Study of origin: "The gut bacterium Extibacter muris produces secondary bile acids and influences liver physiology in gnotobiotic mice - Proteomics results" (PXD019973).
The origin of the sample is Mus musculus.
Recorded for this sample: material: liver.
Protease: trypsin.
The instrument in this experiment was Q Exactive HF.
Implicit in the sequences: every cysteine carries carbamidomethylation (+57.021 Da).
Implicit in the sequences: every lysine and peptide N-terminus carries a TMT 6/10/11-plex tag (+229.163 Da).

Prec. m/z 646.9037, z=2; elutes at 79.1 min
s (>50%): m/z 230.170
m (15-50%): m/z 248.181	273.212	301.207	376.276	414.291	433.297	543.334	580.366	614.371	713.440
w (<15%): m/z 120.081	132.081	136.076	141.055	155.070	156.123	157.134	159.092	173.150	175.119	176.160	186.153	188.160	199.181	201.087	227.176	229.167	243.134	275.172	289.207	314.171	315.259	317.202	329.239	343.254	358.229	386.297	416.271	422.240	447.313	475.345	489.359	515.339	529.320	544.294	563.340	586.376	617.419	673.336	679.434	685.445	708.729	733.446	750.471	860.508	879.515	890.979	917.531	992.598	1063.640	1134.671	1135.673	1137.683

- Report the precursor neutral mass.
  1291.793 Da. Working: subtract the proton mass 1.00728 from the m/z, then multiply by 2.

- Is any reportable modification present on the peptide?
  No, nothing to report.

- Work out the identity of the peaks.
  y1 +K = 376.28; y2 +G = 433.30; y3 +F = 580.37; y4 +V = 679.43; y5 +A = 750.47; y6 +E = 879.52; y7 +L = 992.60; b1 +A = 301.21; b2 +L = 414.29; b3 +E = 543.33; b4 +A = 614.37; b5 +V = 713.44; b6 +F = 860.51; b7 +G = 917.53; y2-NH3 = 416.27; y3-NH3 = 563.34; y5-NH3 = 733.45; a1 = 273.21; a2 = 386.30; a3 = 515.34; a4 = 586.38; a5 = 685.45; internal-EA = 201.09; internal-LE = 243.13; internal-LEA = 314.17; imm. F = 120.08; whole tag = 230.17

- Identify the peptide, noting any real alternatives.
  ALEAVFGK
Confidence: almost certain, 99%

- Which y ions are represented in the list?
  y1, y2, y3, y4, y5, y6 and y7.

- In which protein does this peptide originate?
  RNA-binding motif protein, X chromosome (Rbmx, Q9WV02), residues 23 to 30; the same sequence is also encoded elsewhere (other genes: 2).

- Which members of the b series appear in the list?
  b1, b2, b3, b4, b5, b6 and b7.